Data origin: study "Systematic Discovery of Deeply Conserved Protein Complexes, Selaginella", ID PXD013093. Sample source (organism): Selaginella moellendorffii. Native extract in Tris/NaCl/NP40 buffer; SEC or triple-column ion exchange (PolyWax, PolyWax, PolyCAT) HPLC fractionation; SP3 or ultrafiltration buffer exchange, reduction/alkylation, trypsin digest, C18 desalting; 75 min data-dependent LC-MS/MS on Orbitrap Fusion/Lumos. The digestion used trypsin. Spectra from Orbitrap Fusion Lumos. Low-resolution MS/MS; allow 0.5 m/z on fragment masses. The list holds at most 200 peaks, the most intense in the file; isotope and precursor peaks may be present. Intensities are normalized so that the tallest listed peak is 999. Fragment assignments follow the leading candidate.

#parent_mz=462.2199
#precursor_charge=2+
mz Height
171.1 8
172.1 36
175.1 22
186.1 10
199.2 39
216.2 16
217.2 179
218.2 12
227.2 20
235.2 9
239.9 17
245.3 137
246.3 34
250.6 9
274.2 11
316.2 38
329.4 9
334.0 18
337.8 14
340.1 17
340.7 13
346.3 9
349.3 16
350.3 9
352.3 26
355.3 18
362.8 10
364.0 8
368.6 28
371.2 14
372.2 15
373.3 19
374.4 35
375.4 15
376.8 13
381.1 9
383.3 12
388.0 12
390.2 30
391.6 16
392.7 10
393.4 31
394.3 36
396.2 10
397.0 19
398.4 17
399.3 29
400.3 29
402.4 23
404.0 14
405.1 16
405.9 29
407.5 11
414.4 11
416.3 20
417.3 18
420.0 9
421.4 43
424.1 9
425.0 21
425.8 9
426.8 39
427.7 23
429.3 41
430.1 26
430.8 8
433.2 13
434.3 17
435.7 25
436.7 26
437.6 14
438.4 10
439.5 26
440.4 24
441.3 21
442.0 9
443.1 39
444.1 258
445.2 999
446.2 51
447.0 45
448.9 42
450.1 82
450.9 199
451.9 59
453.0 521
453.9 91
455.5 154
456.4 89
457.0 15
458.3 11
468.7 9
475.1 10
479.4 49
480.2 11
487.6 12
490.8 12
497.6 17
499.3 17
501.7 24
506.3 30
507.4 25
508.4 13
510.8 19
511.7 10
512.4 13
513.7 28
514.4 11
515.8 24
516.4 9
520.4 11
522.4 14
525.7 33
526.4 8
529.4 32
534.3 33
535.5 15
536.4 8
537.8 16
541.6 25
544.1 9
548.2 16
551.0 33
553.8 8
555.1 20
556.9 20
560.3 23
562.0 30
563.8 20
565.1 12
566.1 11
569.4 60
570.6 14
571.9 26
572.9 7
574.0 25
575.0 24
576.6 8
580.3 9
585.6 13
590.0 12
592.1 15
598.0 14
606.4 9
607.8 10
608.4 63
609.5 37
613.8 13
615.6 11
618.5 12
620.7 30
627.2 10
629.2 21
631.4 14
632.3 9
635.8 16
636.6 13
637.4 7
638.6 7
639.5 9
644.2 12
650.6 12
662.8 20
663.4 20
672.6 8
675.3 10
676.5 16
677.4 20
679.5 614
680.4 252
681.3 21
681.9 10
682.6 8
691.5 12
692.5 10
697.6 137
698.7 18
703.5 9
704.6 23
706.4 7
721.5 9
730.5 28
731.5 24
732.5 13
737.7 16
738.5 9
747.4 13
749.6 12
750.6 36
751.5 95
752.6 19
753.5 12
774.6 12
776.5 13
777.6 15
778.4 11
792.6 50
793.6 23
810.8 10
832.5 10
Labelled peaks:
- y4+, 479.4
- y5+ +E, 608.4
- y6+ +A, 679.5
- y7+ +I, 792.6
- b2+ +MI, 245.3
- b3+ +A, 316.2
- b4+ +E, 445.2
- b6+ +AM[+15.9949], 663.4
- b2-H2O+, 227.2
- a2+, 217.2
- parent-H2O++, 453.0
- b4+ 13C, 446.2
- y4+ 13C, 480.2
- y6+ 13C, 680.4
- y7+ 13C, 793.6
Leading candidate: MIAEAM[+15.9949]NK (confidence 95%)
Mods: oxidation on M6; Molecular formula: C37H66N10O13S2; Error: +0.0 ppm; Explained intensity: 41%; Measured neutral mass: 922.425 Da; Order not fixed by the main ion series: A5-M6, N7-K8